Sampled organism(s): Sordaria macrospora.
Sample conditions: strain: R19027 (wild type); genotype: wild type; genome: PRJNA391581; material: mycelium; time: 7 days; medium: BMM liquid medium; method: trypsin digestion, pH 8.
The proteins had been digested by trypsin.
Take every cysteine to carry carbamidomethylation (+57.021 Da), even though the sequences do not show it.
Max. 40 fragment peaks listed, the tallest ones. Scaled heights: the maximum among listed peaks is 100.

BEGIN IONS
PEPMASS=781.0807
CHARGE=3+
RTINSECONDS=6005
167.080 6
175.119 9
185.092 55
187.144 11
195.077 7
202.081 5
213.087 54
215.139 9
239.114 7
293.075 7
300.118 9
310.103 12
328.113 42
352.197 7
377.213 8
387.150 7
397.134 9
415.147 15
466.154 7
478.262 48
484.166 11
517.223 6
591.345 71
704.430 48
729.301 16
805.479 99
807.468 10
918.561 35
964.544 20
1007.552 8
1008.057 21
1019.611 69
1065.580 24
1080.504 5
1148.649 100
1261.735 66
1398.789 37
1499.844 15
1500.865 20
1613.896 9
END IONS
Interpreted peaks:
175.119	y1
185.092	a2
187.144	int(LT-CO)
195.077	b2-H2O
202.081	int(SN)
213.087	b2
215.139	int(LT)
239.114	int(TH)
300.118	a3
310.103	b3-H2O
328.113	b3
352.197	int(LTH)
377.213	y3
387.150	a4
397.134	b4-H2O
415.147	b4
478.262	y4
484.166	b5-H2O
591.345	y5
704.430	y6
729.301	b7
805.479	y7
918.561	y8
1007.552	y18++
1019.611	y9
1080.504	b10
1148.649	y10
1261.735	y11
1398.789	y12
1499.844	y13
Leading candidate: DPDSSNILTHLETLTLLTTTR
Reliability: near certain, 99%
Modifications: none
Monoisotopic mass: 2340.2173 Da
Mass error: +1.3 ppm
Bond coverage: 16 of 20
From protein: Protein HGH1 homolog (SMACR_00897, A0A8S8ZRK9)
Species: Sordaria macrospora
Residues whose order the peaks leave open: D1-P2, S5-I7